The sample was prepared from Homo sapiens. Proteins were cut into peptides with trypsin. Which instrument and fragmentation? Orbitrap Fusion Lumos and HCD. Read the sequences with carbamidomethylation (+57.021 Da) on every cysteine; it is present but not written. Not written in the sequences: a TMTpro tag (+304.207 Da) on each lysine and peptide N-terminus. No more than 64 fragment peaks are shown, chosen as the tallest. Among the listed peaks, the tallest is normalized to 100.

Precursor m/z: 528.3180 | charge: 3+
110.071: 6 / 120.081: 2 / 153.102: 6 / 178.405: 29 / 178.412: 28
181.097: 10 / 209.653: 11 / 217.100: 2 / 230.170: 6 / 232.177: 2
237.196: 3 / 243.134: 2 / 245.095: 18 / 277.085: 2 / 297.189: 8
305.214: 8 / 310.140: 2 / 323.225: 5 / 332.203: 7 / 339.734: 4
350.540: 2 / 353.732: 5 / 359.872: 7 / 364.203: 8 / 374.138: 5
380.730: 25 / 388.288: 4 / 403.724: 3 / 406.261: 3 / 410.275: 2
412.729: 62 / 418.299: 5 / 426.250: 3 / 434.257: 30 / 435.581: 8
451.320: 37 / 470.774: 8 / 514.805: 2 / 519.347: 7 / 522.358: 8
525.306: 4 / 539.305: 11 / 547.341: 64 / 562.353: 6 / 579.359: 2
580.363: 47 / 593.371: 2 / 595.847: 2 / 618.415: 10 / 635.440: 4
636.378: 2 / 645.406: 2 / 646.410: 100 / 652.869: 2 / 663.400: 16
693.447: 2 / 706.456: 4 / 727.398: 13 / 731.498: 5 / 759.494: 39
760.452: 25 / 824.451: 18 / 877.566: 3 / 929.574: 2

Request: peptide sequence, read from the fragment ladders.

The precursor is at m/z 528.3180, its charge is 3+, and its neutral mass is 1581.932 Da.

From a start of water plus a proton (19.018), the y ions read from the C-terminal end:
y1 451.320: +432.302 = K(+304.21)
y2 580.363: +129.043 = E
y3 727.398: +147.035 = M(+15.99)
y4 824.451: +97.053 = P
The last y ion falls 758.49 short of MH+, which corresponds to a gap that this step does not resolve

b ladder from the N-terminus, baseline proton = 1.007:
b1 434.257: +433.250 = E with the terminal +304.21
b2 547.341: +113.084 = L/I
b3 646.410: +99.069 = V
b4 759.494: +113.084 = L/I

Peptide: EIVLPM[+15.9949]EK | calculated mass: 1581.930 Da. The steps do not tell L from I, so the letters chosen there are not shown by the ladders.

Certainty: secure
Peak assignments: 217.100 is PM[+15.9949]-CO internal, 245.095 is PM[+15.9949] internal, 277.085 is M[+15.9949]E internal, 305.214 is tag ion, 332.203 is y3-CH4SO++, 364.203 is y3++, 374.138 is PM[+15.9949]E internal, 380.730 is y4-CH4SO++, 403.724 is y4-H2O++, 406.261 is a1+, 412.729 is y4++, 434.257 is b1+, 451.320 is y1+, 519.347 is a2+, 547.341 is b2+, 562.353 is y2-H2O+, 580.363 is y2+, 618.415 is a3+, 646.410 is b3+, 663.400 is y3-CH4SO+, 727.398 is y3+, 731.498 is a4+, 759.494 is b4+, 760.452 is y4-CH4SO+, 824.451 is y4+